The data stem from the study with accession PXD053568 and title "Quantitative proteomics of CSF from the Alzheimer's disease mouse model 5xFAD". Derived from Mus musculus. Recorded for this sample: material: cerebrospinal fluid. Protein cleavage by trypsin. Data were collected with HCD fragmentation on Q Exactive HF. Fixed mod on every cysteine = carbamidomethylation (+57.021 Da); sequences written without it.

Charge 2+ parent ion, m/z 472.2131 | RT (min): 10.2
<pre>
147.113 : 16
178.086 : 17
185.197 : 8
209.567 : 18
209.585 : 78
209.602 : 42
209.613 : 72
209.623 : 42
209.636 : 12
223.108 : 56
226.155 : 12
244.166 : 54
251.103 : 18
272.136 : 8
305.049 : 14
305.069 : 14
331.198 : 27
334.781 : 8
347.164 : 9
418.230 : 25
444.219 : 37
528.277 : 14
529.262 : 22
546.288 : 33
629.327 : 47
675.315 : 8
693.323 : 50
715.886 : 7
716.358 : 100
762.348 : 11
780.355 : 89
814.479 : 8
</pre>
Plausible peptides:
- YSM[Oxidation]QSSPK [99%]
Formula: C39H62N10O15S
Precursor mass error: -0.0 ppm
Backbone bonds with an ion: 7 of 7
Protein: Cathepsin D (Ctsd, P18242)
Protein positions: 55-62
Stretches of unproven order: none
Peak identities:
147.11: y1
223.11: a2
226.16: y2-H2O
244.17: y2
251.10: b2
331.20: y3
347.16: y6 2+
418.23: y4
528.28: y5-H2O
529.26: y5-NH3
546.29: y5
629.33: y6-CH4SO
675.32: y6-H2O
693.32: y6
716.36: y7-CH4SO
762.35: y7-H2O
780.36: y7